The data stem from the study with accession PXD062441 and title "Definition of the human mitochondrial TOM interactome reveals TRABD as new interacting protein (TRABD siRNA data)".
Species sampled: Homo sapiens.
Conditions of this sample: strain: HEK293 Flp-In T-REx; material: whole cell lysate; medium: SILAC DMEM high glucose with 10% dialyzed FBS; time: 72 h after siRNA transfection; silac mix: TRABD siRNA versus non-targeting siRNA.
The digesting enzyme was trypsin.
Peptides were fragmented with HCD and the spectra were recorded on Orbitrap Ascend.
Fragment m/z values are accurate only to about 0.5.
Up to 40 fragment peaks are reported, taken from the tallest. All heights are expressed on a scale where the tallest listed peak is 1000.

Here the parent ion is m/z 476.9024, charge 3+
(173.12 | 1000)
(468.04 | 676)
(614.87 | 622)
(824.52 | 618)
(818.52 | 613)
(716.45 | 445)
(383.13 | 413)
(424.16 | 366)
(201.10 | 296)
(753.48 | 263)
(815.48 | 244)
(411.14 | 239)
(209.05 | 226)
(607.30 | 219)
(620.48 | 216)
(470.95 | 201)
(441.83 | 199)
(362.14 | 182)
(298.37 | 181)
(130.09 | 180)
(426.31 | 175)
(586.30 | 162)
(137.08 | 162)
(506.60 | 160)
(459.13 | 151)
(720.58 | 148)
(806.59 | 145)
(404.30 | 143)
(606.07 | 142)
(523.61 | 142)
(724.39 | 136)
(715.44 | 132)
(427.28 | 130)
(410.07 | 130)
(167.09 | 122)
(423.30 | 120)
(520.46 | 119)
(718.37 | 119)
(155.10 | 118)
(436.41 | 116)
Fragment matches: y1 at 155.10, y5 at 620.48, y7 at 818.52, y7++ at 410.07, y11++ at 614.87, b2 at 201.10, a2 at 173.12
Rank 1: SLSEGHPTAQHEK[Label:13C(6)15N(2)] (65%); else something unlisted (35%)
Measured neutral mass: 1427.685 Da